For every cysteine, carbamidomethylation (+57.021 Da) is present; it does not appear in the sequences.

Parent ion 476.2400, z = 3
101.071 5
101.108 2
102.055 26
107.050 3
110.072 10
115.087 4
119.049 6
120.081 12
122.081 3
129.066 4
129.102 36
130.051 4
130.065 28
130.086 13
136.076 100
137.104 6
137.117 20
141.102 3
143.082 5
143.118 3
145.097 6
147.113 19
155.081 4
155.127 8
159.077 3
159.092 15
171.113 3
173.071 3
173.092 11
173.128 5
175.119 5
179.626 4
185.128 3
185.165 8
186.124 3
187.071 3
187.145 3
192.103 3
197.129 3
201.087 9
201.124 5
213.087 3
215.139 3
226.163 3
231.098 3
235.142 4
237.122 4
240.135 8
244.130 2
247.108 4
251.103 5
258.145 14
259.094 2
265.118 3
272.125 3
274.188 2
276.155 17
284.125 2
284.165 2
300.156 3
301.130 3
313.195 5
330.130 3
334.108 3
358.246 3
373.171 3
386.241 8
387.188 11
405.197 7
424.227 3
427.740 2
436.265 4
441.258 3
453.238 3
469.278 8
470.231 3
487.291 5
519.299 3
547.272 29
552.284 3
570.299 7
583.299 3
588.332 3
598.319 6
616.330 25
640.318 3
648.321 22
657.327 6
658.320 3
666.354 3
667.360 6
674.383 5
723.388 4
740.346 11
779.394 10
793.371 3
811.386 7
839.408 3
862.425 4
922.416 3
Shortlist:
  KGSITEYTAAEEK [0.99]
Elemental formula: C61H99N15O24
Theoretical neutral mass: 1425.6987 Da
Precursor mass error: -0.4 ppm
Intensity explained: 63%
Backbone bonds with an ion: 9 of 12
Order not fixed by the main ion series: K1-G2, S3-I4
Peak labels:
| m/z | ion |
|---|---|
| 136.076 | Y immonium |
| 129.102 | y1-H2O |
| 547.272 | y5 |
| 102.055 | E immonium |
| 616.330 | b6 |
| 648.321 | y6 |
| 147.113 | y1 |
| 276.155 | y2 |
| 258.145 | y2-H2O |
| 130.086 | y1-NH3 |
| 173.092 | internal TA |
| 387.188 | y3-H2O |
| 779.394 | b7 |
| 201.087 | internal AE |
| 386.241 | b4 |
| 469.278 | b5-H2O |
| 811.386 | y7 |
| 405.197 | y3 |
| 598.319 | b6-H2O |
| 145.097 | internal TA-CO |
| 143.082 | internal AA |
| 487.291 | b5 |
| 173.128 | internal SI-CO |
| 201.124 | internal SI |
| 115.087 | internal AA-CO |
| 237.122 | internal YT-CO |
| 155.081 | internal TA-H2O |
| 247.108 | internal YT-H2O |
| 862.425 | b8-H2O |
| 235.142 | b5-H2O++ |
| 231.098 | internal TE |
| 793.371 | y7-H2O |
| 358.246 | a4 |
| 215.139 | internal IT |
| 265.118 | internal YT |
| 588.332 | a6 |
| 922.416 | y8-H2O |
| 197.129 | internal IT-H2O |
| 186.124 | b2 |
| 272.125 | internal AAE |
| 213.087 | internal TE-H2O |
| 373.171 | internal TAAE |
| 300.156 | b6-NH3++ |
| 187.145 | internal IT-CO |
| 330.130 | internal AEE |
| 259.094 | internal EE |
| 244.130 | internal TAA |
| 101.108 | a1 |

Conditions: Sampled organism(s): Homo sapiens. Sample details: material: formalin-fixed paraffin-embedded tumor tissue; clinical group: diffuse large B-cell lymphoma; mixed: patient tumor and super-SILAC cell line standard; extract: tryptic peptides, strong anion exchange fractionation. The proteins had been digested by trypsin. Fragmentation | HCD.